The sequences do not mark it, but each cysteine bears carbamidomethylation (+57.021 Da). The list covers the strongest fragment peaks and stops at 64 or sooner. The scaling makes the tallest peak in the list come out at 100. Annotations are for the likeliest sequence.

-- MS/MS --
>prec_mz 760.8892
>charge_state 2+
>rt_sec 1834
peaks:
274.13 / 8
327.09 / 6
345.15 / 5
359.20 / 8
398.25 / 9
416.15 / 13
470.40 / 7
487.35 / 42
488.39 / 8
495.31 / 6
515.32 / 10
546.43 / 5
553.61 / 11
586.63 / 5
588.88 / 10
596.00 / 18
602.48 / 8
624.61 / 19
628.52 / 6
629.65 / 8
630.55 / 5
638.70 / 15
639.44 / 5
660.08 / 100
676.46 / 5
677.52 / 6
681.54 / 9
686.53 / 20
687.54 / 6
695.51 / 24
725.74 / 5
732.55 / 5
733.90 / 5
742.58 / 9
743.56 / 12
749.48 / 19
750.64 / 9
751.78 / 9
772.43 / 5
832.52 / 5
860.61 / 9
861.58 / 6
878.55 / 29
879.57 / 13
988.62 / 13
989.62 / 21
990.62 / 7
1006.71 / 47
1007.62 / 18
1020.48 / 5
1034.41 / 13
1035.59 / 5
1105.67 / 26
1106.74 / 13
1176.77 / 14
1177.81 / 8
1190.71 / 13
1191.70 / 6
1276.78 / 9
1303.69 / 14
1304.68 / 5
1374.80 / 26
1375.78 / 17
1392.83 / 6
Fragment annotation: y4 (487.35) | y5 (602.48) | y6 (749.48) | y7 (878.55) | y8 (1006.71) | y9 (1105.67) | y9^2 (553.61) | y10 (1176.77) | y10^2 (588.88) | y11^2 (624.61) | y12^2 (660.08) | b3 (274.13) | b4 (345.15) | b5 (416.15) | b6 (515.32) | b8 (772.43) | b10 (1034.41) | b11 (1190.71) | b11^2 (596.00) | b12 (1303.69) | b13 (1374.80) | y4-NH3 (470.40) | y6-NH3 (732.55) | y7-H2O (860.61) | y8-H2O (988.62) | y8-NH3 (989.62) | b4-H2O (327.09) | b5-H2O (398.25) | y4 isotope (488.39) | y6 isotope (750.64) | y7 isotope (879.57) | y8-NH3 isotope (990.62) | y8 isotope (1007.62) | b10 isotope (1035.59) | y9 isotope (1106.74) | y10 isotope (1177.81) | b11 isotope (1191.70) | b12 isotope (1304.68) | b13 isotope (1375.78)
Likeliest peptide: SDAAAVQEFDRLAK
Conf.: firm
Next best: none
Molecular formula: C65H105N19O23
Explained intensity: 75%
Observed mass: 1519.764 Da

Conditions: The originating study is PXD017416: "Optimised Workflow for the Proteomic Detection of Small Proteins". Sample source (organism): Bacillus subtilis subsp. subtilis str. 168. Sample conditions: strain: 168 trp+; material: cells (intracellular proteins); extract: Lys-C digest; method: LTQ Orbitrap Elite, CID. The method of fragmentation was CID. Fragments were measured at unit resolution, so match them within 0.5 m/z.